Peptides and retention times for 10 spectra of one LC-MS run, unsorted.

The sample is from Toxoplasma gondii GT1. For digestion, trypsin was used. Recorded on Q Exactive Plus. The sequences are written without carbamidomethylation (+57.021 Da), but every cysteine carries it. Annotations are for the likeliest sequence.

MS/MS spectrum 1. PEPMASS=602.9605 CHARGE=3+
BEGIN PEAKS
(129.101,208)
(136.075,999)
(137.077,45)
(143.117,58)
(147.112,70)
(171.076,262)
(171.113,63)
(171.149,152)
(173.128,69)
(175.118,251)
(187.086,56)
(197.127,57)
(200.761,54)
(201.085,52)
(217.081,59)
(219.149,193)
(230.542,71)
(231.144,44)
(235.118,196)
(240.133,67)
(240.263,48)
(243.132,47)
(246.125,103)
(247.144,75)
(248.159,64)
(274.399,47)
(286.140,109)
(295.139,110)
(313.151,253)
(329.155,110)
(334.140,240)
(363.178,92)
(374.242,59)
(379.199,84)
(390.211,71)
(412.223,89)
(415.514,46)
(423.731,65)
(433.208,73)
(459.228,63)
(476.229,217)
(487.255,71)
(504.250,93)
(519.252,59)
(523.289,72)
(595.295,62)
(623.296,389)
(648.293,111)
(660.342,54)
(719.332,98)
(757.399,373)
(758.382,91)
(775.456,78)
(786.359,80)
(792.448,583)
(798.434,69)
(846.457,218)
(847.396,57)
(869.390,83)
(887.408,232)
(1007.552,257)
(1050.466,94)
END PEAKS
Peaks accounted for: y1-H2O (129.101) | Y immonium (136.075) | Y immonium iso1 (137.077) | y1 (147.112) | y2 (248.159) | b3 (329.155) | internal PHQ (363.178) | y6 2+ (379.199) | b4 (476.229) | y4 (523.289) | a5 (595.295) | b5 (623.296) | y5 (660.342) | y6 (757.399) | b6 (786.359) | b7-H2O (869.390) | b7 (887.408) | b8 (1050.466)
Proposed peptides:
* RGDFFYTYPHQFTK (99%)
Eluted at 41.7 min

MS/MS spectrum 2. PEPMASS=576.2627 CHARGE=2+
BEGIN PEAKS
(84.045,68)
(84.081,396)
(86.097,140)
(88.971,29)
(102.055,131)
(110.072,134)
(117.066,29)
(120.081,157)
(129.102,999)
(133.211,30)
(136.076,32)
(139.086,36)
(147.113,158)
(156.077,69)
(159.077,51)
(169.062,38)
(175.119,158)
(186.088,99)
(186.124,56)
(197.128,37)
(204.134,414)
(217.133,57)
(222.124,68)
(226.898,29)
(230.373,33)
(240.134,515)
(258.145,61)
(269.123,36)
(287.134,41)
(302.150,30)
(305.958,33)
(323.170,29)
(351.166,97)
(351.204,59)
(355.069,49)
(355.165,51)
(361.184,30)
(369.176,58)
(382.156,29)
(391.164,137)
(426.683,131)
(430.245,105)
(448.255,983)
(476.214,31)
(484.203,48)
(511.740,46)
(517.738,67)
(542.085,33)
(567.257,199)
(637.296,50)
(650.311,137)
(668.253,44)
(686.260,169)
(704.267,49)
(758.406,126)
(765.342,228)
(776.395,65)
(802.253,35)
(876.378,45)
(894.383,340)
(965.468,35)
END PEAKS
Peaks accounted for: E-H2O immonium (84.045) | K-NH3 immonium (84.081) | a1 (102.055) | F immonium (120.081) | y1-H2O (129.102) | y1 (147.113) | y2-H2O (186.124) | y2 (204.134) | b2-H2O (240.134) | b2 (258.145) | internal PFG (302.150) | y3 (351.204) | b3-H2O (369.176) | y4-H2O (430.245) | y4 (448.255) | b4-H2O (484.203) | y9 2+ (511.740) | parent-H2O 2+ (567.257) | y6 (650.311) | b6-H2O (686.260) | b6 (704.267) | y7 (765.342) | y8-H2O (876.378) | y8 (894.383)
Proposed peptides:
* EKEDSDPFGK (99%)
Eluted at 21.7 min

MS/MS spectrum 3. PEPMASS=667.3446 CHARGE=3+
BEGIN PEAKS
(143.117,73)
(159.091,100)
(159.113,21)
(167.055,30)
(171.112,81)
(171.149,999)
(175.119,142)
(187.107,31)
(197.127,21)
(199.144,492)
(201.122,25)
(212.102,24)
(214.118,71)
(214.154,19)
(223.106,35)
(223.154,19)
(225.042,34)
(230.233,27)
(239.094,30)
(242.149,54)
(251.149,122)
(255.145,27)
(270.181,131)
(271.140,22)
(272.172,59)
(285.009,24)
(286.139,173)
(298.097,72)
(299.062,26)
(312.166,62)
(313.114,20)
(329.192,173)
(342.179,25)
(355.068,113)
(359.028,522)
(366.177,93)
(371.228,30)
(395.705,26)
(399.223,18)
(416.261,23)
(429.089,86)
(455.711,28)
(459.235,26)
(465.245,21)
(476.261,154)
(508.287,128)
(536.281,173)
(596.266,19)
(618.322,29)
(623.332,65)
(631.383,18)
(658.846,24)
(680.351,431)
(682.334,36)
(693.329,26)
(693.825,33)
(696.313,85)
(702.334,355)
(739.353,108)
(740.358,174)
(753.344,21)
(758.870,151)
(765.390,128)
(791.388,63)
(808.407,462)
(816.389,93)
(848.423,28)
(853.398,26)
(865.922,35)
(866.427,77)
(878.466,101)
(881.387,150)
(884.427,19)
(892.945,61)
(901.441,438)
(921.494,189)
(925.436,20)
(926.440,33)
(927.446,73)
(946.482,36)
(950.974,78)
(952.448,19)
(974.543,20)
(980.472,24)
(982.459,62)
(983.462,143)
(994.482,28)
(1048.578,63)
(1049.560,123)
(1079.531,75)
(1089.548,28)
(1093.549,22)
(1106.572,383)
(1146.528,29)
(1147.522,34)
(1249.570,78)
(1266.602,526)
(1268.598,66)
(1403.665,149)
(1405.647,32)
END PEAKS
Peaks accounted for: internal VA-CO (143.117) | internal VA (171.112) | a2 (171.149) | y1 (175.119) | b2 (199.144) | internal QI-CO (214.154) | internal LH-CO (223.154) | internal QI (242.149) | internal LH (251.149) | y2-NH3 (255.145) | b3 (270.181) | y2 (272.172) | internal AVD (286.139) | internal HC (298.097) | y5 2+ (312.166) | y3 (329.192) | internal DLH (366.177) | internal AVDL (399.223) | y4-NH3 (459.235) | internal VDLH (465.245) | y4 (476.261) | y5 (623.332) | y6 (680.351) | y12-NH3 2+ (693.825) | y12 2+ (702.334) | y13 2+ (758.870) | y7-NH3 (791.388) | y7 (808.407) | y14 2+ (816.389) | y15 2+ (865.922) | y16 2+ (901.441) | y8 (921.494) | y17 2+ (950.974) | y9 (1049.560) | b10 (1079.531) | y10-NH3 (1089.548) | y10 (1106.572) | y11-NH3 (1249.570) | y11 (1266.602) | y12 (1403.665)
Proposed peptides:
* VVAVDLHCGQIQGFFGPR (99%)
Eluted at 47.1 min

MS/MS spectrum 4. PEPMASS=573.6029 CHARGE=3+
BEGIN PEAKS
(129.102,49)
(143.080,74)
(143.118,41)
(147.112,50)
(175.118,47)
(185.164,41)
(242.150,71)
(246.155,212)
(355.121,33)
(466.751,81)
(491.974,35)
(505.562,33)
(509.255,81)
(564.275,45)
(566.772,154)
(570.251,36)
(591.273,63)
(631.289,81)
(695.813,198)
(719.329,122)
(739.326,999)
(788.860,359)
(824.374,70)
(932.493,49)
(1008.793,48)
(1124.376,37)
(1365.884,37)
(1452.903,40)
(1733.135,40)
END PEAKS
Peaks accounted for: b2 (143.080) | y1 (175.118) | b3 (242.150) | y2 (246.155) | y10 2+ (509.255) | y11 2+ (566.772) | y5 (591.273) | y12 2+ (631.289) | y13 2+ (695.813) | y7 (719.329) | y14 2+ (739.326) | y15 2+ (788.860) | y16 2+ (824.374)
Proposed peptides:
* AAVSEEDRAAGASEEAR (99%)
Eluted at 20.3 min

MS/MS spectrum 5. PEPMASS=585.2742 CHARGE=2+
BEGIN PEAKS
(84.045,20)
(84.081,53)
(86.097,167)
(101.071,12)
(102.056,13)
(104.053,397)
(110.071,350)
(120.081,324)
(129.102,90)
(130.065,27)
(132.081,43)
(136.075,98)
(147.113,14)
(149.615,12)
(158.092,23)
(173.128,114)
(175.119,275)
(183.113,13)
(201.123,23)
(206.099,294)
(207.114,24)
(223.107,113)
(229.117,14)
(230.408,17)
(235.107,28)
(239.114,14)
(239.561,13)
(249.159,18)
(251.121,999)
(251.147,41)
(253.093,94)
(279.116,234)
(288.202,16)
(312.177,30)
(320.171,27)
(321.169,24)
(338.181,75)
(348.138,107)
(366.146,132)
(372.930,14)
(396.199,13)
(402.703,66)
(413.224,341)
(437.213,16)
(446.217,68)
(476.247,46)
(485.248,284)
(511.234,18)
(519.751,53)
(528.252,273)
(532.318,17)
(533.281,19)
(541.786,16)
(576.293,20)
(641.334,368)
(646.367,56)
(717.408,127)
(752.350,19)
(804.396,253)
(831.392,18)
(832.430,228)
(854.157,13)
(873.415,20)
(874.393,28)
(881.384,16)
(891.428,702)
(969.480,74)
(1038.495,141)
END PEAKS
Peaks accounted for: L/I immonium (86.097) | M immonium (104.053) | H immonium (110.071) | F immonium (120.081) | Y immonium (136.075) | y1-NH3 (158.092) | y1 (175.119) | internal ID-CO (201.123) | internal FS-CO (207.114) | internal ID (229.117) | internal FS (235.107) | internal TH (239.114) | a2 (251.121) | b2 (279.116) | y2 (312.177) | y5 2+ (321.169) | b3-H2O (348.138) | b3 (366.146) | y3-NH3 (396.199) | y6 2+ (402.703) | y3 (413.224) | y7-H2O 2+ (437.213) | y7 2+ (446.217) | y8 2+ (519.751) | y4 (528.252) | y5 (641.334) | y6 (804.396) | y7-H2O (873.415) | y7-NH3 (874.393) | y7 (891.428) | y8 (1038.495)
Proposed peptides:
* MFSYIDTHR (99%)
Eluted at 32.3 min

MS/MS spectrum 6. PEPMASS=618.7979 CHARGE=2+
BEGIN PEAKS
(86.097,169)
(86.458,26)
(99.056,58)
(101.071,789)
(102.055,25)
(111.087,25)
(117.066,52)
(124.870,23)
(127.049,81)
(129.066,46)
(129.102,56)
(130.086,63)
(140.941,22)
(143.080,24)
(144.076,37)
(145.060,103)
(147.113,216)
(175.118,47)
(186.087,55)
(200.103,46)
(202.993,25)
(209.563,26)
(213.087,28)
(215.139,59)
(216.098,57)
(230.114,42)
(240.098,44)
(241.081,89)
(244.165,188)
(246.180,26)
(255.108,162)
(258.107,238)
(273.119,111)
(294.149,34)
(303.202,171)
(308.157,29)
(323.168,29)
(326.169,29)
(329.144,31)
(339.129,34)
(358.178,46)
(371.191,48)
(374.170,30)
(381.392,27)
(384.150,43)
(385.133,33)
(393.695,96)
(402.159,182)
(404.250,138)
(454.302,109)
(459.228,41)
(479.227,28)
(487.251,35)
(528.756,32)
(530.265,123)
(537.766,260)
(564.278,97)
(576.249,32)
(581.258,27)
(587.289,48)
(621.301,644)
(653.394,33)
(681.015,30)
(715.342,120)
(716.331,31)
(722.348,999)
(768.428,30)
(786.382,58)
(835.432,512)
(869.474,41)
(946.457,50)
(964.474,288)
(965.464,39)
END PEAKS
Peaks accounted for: L/I immonium (86.097) | Q immonium (101.071) | E immonium (102.055) | a2 (117.066) | b2-H2O (127.049) | y1-H2O (129.102) | y1-NH3 (130.086) | b2 (145.060) | y1 (147.113) | internal LT (215.139) | internal SQ (216.098) | internal QE-CO (230.114) | internal QE-H2O (240.098) | y2 (246.180) | b3-H2O (255.108) | internal QE (258.107) | b3 (273.119) | y3 (303.202) | internal QEL (371.191) | b4-H2O (384.150) | b4-NH3 (385.133) | b4 (402.159) | y4 (404.250) | y10-H2O 2+ (537.766) | y5 (564.278) | y6 (621.301) | y7 (722.348) | y8 (835.432) | y9-H2O (946.457) | y9 (964.474)
Proposed peptides:
* GSQELTGCTGVK (99%)
Probably co-isolated: RGSSAAGQAAQTDAQPLPK, charge 3, m/z 618.65; its peaks: y2 (244.165) | y4 (454.302) | b5 (459.228) | b6 (530.265) | b7 (587.289) | y6 (653.394) | b8 (715.342) | y7 (768.428) | b9 (786.382) | y8 (869.474)
Eluted at 22.6 min

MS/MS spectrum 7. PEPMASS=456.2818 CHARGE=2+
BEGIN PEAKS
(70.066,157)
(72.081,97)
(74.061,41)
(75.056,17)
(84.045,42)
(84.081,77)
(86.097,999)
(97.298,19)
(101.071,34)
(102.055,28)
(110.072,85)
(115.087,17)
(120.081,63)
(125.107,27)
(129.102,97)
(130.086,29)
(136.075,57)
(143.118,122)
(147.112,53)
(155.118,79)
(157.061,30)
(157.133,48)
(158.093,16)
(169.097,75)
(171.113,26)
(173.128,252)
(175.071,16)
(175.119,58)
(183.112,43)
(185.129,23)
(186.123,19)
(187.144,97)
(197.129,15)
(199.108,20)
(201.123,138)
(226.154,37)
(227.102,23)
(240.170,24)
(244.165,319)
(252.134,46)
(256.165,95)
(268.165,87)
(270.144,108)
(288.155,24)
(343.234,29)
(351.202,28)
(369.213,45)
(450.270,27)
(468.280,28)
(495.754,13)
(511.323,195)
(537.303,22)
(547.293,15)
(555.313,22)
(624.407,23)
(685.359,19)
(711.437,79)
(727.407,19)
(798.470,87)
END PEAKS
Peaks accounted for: P immonium (70.066) | V immonium (72.081) | K-NH3 immonium (84.081) | L/I immonium (86.097) | y1-H2O (129.102) | y1-NH3 (130.086) | internal AV-CO (143.118) | y1 (147.112) | internal SS-H2O (157.061) | internal PA (169.097) | internal AV (171.113) | a2 (173.128) | internal SS (175.071) | b2-H2O (183.112) | internal VP (197.129) | b2 (201.123) | y2-H2O (226.154) | y2 (244.165) | y5 2+ (256.165) | internal PAV (268.165) | b3-H2O (270.144) | b3 (288.155) | y3 (343.234) | internal SLPA (369.213) | y5 (511.323) | y6 (624.407) | y7 (711.437) | y8 (798.470)
Proposed peptides:
* LSSLPAVPK (99%)
Eluted at 32.4 min

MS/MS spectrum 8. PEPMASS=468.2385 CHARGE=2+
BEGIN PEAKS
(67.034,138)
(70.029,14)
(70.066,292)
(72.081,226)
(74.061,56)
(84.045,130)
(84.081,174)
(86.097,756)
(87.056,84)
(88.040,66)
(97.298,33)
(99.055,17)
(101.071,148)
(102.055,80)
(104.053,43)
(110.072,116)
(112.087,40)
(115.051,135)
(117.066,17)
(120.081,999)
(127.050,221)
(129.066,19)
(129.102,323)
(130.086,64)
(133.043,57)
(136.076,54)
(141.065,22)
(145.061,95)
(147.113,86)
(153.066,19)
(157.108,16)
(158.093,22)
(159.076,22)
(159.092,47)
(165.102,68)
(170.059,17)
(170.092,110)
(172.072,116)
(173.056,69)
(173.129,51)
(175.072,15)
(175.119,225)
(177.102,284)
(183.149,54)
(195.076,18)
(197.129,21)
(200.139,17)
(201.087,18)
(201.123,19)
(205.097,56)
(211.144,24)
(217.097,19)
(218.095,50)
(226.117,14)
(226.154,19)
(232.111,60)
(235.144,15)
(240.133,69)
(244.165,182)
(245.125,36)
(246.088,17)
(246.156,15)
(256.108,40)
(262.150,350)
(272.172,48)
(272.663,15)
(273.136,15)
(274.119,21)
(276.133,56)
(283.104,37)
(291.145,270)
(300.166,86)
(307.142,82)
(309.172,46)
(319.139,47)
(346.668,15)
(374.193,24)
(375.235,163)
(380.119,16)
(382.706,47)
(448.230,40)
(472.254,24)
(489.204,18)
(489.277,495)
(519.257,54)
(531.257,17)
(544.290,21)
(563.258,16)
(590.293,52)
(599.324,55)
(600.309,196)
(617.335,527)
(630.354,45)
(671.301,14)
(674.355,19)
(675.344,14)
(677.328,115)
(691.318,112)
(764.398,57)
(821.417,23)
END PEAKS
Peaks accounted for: Q-NH3 immonium (84.045) | L/I immonium (86.097) | a2 (87.056) | Q immonium (101.071) | R-NH3 immonium (112.087) | b2 (115.051) | F immonium (120.081) | y1-H2O (157.108) | y1-NH3 (158.093) | b3 (172.072) | internal IS-CO (173.129) | y1 (175.119) | internal GF-CO (177.102) | internal IS (201.123) | internal GF (205.097) | y2-NH3 (245.125) | y2 (262.150) | internal FQ (276.133) | a4 (291.145) | y5-H2O 2+ (300.166) | y5 2+ (309.172) | b4 (319.139) | y6-NH3 2+ (374.193) | y3 (375.235) | y6 2+ (382.706) | y4-NH3 (472.254) | y4 (489.277) | y5-H2O (599.324) | y5-NH3 (600.309) | y5 (617.335) | y6 (764.398) | y7 (821.417)
Proposed peptides:
* GGGFQNISR (99%)
Eluted at 24.1 min

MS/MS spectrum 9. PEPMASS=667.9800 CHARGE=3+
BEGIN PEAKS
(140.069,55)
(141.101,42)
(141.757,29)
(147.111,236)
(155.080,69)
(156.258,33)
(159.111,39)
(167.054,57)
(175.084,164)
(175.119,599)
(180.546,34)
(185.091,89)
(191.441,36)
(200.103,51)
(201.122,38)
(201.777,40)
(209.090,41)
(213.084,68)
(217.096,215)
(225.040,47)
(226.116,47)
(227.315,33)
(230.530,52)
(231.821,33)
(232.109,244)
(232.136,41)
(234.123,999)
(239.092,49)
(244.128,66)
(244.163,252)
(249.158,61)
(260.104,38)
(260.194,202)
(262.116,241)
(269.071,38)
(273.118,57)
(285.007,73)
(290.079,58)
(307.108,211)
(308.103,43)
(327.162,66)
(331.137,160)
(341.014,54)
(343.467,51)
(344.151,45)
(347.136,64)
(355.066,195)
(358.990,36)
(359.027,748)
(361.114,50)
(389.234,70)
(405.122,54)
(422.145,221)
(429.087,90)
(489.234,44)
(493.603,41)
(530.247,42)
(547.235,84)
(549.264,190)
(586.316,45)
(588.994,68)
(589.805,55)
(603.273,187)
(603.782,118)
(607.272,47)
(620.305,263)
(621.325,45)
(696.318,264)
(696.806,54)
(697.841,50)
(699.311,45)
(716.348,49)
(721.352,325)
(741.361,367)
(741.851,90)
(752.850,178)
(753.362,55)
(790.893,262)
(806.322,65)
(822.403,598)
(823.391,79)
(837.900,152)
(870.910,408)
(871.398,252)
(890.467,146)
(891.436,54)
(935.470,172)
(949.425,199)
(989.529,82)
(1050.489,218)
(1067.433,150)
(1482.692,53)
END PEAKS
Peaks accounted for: y1 (147.111) | internal CV-CO (232.109) | a2 (234.123) | internal DK (244.128) | internal CV (260.104) | y2 (260.194) | b2 (262.116) | internal CE (290.079) | internal FC (308.103) | internal CVS (347.136) | internal ACE (361.114) | y3 (389.234) | b3-NH3 (405.122) | b3 (422.145) | y4 (549.264) | y10 2+ (589.805) | y5-NH3 (603.273) | y5 (620.305) | y12 2+ (697.841) | y6 (721.352) | y13 2+ (741.361) | y14 2+ (790.893) | b7-H2O (806.322) | y7 (822.403) | y15 2+ (870.910) | y8 (935.470) | y9 (1050.489) | b9 (1067.433)
Proposed peptides:
* NFCVSTDKDITTACELK (99%)
Eluted at 36.4 min

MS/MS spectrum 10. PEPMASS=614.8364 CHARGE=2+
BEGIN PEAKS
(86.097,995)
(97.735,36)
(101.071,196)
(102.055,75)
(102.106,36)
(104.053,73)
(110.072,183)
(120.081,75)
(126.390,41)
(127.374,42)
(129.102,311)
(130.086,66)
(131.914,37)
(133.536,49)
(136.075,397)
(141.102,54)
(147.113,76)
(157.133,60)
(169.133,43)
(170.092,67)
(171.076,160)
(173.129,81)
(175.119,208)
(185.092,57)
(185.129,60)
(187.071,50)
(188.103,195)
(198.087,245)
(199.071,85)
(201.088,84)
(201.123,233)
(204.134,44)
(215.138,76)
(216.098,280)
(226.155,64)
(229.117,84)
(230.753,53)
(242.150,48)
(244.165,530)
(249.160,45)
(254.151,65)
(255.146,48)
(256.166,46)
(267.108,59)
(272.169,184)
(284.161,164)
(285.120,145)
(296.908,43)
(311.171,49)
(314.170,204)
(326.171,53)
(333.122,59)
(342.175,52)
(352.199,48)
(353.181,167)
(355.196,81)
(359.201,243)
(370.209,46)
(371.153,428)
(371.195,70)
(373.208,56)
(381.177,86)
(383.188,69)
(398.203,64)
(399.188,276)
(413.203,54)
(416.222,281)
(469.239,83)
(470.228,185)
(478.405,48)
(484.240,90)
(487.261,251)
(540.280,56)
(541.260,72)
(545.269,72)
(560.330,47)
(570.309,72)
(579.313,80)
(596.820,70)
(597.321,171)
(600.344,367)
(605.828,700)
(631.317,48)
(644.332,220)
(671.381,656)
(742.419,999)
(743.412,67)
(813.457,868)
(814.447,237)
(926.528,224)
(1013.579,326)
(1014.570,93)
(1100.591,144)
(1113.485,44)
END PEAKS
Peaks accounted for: L/I immonium (86.097) | a1 (101.071) | internal LA-CO (157.133) | internal SL-CO (173.129) | y1 (175.119) | internal SP (185.092) | internal LA (185.129) | a2 (188.103) | b2-H2O (198.087) | b2-NH3 (199.071) | internal SL (201.123) | b2 (216.098) | internal LQ (242.150) | y2-NH3 (255.146) | internal LAA (256.166) | y2 (272.169) | b3-H2O (285.120) | y3-NH3 (342.175) | y3 (359.201) | b4-H2O (398.203) | b4-NH3 (399.188) | b4 (416.222) | b5-H2O (469.239) | b5-NH3 (470.228) | y4 (487.261) | b6-H2O (540.280) | b6-NH3 (541.260) | y5 (600.344) | parent-H2O 2+ (605.828) | y6 (671.381) | b8 (742.419) | y8 (813.457) | y9 (926.528) | y10 (1013.579) | y11 (1100.591)
Proposed peptides:
* QSSLAAALQSPR (99%)
Eluted at 34.0 min